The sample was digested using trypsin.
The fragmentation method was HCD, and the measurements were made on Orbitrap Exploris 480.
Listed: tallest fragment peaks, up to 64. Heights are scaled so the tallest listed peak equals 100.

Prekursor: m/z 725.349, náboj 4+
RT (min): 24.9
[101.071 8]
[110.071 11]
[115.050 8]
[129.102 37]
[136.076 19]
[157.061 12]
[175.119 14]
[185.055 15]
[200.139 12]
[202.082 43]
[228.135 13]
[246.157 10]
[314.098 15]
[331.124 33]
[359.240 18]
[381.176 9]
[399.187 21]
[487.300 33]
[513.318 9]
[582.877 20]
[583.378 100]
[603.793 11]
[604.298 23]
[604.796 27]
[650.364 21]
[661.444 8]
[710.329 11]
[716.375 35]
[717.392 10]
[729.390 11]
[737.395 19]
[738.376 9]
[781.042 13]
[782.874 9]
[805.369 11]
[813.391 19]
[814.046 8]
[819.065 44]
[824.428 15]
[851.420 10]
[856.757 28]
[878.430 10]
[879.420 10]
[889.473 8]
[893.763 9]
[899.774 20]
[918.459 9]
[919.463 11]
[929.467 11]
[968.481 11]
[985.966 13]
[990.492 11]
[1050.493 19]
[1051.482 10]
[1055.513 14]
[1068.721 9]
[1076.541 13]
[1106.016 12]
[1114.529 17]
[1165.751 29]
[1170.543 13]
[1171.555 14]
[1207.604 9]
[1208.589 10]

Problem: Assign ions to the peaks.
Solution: [(101.071, "immonium Q"), (110.071, "immonium H"), (136.076, "immonium Y"), (175.119, "y1"), (185.055, "b2-NH3"), (200.139, "int(IN-CO)"), (202.082, "b2"), (228.135, "int(IN)"), (246.157, "y2"), (314.098, "b3-NH3"), (331.124, "b3"), (359.240, "y3"), (487.300, "y4"), (650.364, "y5"), (737.395, "y6"), (781.042, "y20^3+"), (782.874, "y14^2+"), (819.065, "y21^3+"), (824.428, "y7"), (856.757, "y22^3+"), (899.774, "y23^3+"), (968.481, "y9"), (985.966, "y17^2+"), (1050.493, "y18^2+"), (1055.513, "y10"), (1106.016, "y19-NH3^2+"), (1114.529, "y19^2+"), (1170.543, "y11"), (1171.555, "y11 13C")]

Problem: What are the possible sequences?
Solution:
* SNEINLQEFKMHEKDSGSSSYQIAR: 99%